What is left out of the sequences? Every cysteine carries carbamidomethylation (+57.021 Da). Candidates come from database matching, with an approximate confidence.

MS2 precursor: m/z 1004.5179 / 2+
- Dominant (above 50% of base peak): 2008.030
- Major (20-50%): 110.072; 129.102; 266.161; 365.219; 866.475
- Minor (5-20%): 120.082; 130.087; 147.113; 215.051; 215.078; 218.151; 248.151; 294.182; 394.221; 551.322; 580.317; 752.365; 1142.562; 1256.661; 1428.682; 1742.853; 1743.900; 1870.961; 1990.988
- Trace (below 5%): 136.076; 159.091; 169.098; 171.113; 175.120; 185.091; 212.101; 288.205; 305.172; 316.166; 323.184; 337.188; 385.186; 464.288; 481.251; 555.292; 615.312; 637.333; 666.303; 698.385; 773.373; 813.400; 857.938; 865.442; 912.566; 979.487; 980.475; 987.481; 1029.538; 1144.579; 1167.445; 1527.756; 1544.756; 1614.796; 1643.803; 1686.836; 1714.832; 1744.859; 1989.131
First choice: HKGASVGDLNYPAFSVAFK (high, 99%)
Chemical formula: C93H138N24O26 | Calculated monoisotopic mass: 2007.0214 Da | Explained intensity: 82% | Cleavages seen: 17 of 18 | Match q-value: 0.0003 | Protein: Subtilisin-like protease (BRADI_2g51440v3, A0A0Q3N0I0) | Stretches of unproven order: P12-A13
Matched peaks:
2008.030	precursor+
129.102	y1-H2O+
266.161	b2+
110.072	Imm-H
866.475	y8+
365.219	y3+
1142.562	b11+
294.182	y2+
147.113	y1+
551.322	y5+
248.151	b2-H2O+
580.317	b6+
752.365	b8+
394.221	b4+
1256.661	y11+
130.087	y1-NH3+
1742.853	y17+
120.082	Imm-F
1870.961	y18+
136.076	Imm-Y
481.251	b5+
1714.832	b17+
316.166	internal PAF
979.487	b10+
169.098	internal PA
464.288	y4+
698.385	y6+
1614.796	y15+
1643.803	b16+
865.442	b9+
323.184	b3+
1029.538	y9+
1544.756	b15+
171.113	internal VA
857.938	b17++
1527.756	y14+
813.400	b16-H2O++
305.172	b3-H2O+
637.333	b7+

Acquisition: The sample was sourced from Brachypodium distachyon. Digestion protease: trypsin. The instrument used was Q Exactive HF. These are deconvoluted peaks, so an ion of higher charge, the precursor included, can appear at its 1+ m/z.